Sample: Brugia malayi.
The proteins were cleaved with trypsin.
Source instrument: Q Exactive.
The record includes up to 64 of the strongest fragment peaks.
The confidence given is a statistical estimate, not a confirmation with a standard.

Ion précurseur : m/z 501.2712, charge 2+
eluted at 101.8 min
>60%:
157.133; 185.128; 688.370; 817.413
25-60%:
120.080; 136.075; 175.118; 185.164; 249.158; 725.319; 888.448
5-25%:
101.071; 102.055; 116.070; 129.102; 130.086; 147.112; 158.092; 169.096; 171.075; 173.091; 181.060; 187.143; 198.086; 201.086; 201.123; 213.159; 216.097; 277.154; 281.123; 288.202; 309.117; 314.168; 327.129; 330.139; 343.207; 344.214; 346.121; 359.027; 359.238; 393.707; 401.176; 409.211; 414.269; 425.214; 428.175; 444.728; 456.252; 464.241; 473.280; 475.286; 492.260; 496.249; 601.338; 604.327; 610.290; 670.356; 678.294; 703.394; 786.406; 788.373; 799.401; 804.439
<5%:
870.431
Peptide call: LAESQNALR - high
Calculated mass: 1000.5302 Da | Mass error: -2.3 ppm | Explained intensity: 57% | Backbone bonds with an ion: 8 of 8 | Protein's organism: Brugia malayi | Order taken from the database: none
What each peak is: immonium Q at 101.071; immonium E at 102.055; a2 at 157.133; y1-17 at 158.092; int AE-28 at 173.091; y1 at 175.118; b2 at 185.128; int SQ-18 at 198.086; int AE at 201.086; int SQ at 216.097; y2 at 288.202; b3 at 314.168; int SQN at 330.139; y3 at 359.238; int SQNA at 401.176; y7^2 at 409.211; y8^2 at 444.728; y4-17 at 456.252; y4 at 473.280; precursor-18^2 at 492.260; y5 at 601.338; y6-18 at 670.356; y6 at 688.370; y7-18 at 799.401; y7 at 817.413; y8-18 at 870.431; y8 at 888.448
Probable second peptide in the scan: YIDNASYR/2 at m/z 501.24, with b2 at 277.154; y3 at 425.214; y4 at 496.249; y5 at 610.290; y6 at 725.319